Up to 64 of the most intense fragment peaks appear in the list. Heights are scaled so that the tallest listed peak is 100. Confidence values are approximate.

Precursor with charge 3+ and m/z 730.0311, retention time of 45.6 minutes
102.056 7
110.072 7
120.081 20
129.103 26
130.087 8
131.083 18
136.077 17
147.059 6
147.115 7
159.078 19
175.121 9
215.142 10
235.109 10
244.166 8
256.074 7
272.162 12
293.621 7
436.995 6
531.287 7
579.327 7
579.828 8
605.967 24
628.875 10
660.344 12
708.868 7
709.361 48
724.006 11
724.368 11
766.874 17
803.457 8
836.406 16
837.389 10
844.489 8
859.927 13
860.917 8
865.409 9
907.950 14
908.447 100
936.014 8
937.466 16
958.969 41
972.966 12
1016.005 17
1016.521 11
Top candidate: SALTPWDPFRELDELQN[+0.9840]R
Est. probability: 80%
Not ruled out: SALTPWDPFRELDELQ[+0.9840]NR 15%
Source protein: Hsp20/alpha crystallin family protein (C3Y92_06050, A0A4P6HJQ2)
Residues: 2-19
Peak identities (best match):
175.121: y1
531.287: y4
660.344: y5
709.361: y11^2
766.874: y12^2
859.927: y13^2
908.447: y14^2
958.969: y15^2
159.078: b2
272.162: b3
131.083: a2
244.166: a3
724.368: p-NH3^3
215.142: internal-LT
102.056: imm E
120.081: imm F

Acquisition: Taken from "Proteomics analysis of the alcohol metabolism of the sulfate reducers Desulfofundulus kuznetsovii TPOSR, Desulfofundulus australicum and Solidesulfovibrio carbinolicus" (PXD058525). Recorded for this sample: material: cells; genotype: wild type; treatment: electron donor: methanol; dose: 20 mM; medium: sulfate basal medium with cobalt and vitamin B12; time: mid-exponential phase. The proteins underwent trypsin digestion. Fragmentation: HCD; instrument: Orbitrap Exploris 480.